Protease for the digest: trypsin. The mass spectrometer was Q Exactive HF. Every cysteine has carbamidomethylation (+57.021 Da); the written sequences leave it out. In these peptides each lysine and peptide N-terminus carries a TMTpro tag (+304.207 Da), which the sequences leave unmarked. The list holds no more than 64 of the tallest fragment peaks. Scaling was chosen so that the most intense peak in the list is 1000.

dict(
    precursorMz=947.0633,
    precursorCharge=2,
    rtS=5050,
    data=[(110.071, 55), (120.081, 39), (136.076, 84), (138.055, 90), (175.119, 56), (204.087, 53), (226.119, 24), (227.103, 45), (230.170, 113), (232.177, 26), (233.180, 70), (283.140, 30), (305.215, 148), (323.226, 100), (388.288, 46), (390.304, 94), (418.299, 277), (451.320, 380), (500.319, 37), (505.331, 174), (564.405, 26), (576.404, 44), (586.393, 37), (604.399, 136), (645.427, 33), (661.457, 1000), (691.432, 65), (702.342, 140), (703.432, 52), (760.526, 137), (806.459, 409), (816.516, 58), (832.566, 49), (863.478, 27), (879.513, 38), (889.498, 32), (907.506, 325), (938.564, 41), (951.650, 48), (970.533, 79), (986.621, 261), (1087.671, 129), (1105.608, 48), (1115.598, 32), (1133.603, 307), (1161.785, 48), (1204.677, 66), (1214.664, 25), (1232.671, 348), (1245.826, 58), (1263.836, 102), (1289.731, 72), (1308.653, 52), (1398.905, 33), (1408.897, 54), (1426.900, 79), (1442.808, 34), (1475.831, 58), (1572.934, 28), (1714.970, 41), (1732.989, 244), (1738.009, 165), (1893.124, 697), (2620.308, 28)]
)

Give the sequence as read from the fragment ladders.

The 2+ precursor at m/z 947.0633 corresponds to a neutral mass of 1892.112 Da.

From the C-terminus, the y series, with water plus one proton (19.018) as its origin:
y1 451.320: +432.302 = K(+304.21)
y2 564.405: +113.085 = L/I
y3 661.457: +97.052 = P
y4 760.526: +99.069 = V
y6 986.621: +226.095 = perhaps E + P (order unknown)
y7 1087.671: +101.050 = T
y9 1289.731: +202.060 = perhaps A + M, or D + S (order unknown)
y11 1475.831: +186.100 = perhaps S + V (order unknown)
From: last y ion; to: whole peptide (MH+); difference: 417.29 = L/I with the terminal +304.21

Beginning at a proton (1.007), read the b ions from the N-terminus:
b1 418.299: +417.292 = L/I with the terminal +304.21
b2 505.331: +87.032 = S
b3 604.399: +99.068 = V
b4 691.432: +87.033 = S
b5 806.459: +115.027 = D
b6 907.506: +101.047 = T
b8 1133.603: +226.097 = perhaps E + P (order unknown)
b9 1232.671: +99.068 = V
b11 1442.808: +210.137 = perhaps L/I + P (order unknown)
Gap between the last b ion and the whole peptide (MH+, less water): 432.30 = K(+304.21)

These steps get as far as LSVSDT<gap 226.097>VPLK, leaving the gaps open. Leu and Ile weigh the same, so both are written L.

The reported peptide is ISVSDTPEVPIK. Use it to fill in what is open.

PE accounts for the 226.097 gap (calc. 226.095).
Peptide mass: 1892.112 Da (calculated).

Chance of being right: 99%
Fragment ions: 227.103 [int. PE]; 305.215 [cleaved tag]; 390.304 [a1]; 418.299 [b1]; 451.320 [y1]; 505.331 [b2]; 564.405 [y2]; 576.404 [a3]; 586.393 [b3-H2O]; 604.399 [b3]; 661.457 [y3]; 691.432 [b4]; 760.526 [y4]; 806.459 [b5]; 879.513 [a6]; 889.498 [b6-H2O]; 907.506 [b6]; 986.621 [y6]; 1087.671 [y7]; 1105.608 [a8]; 1115.598 [b8-H2O]; 1133.603 [b8]; 1204.677 [a9]; 1214.664 [b9-H2O]; 1232.671 [b9]; 1289.731 [y9]; 1442.808 [b11]; 1475.831 [y11]; 1893.124 [precursor]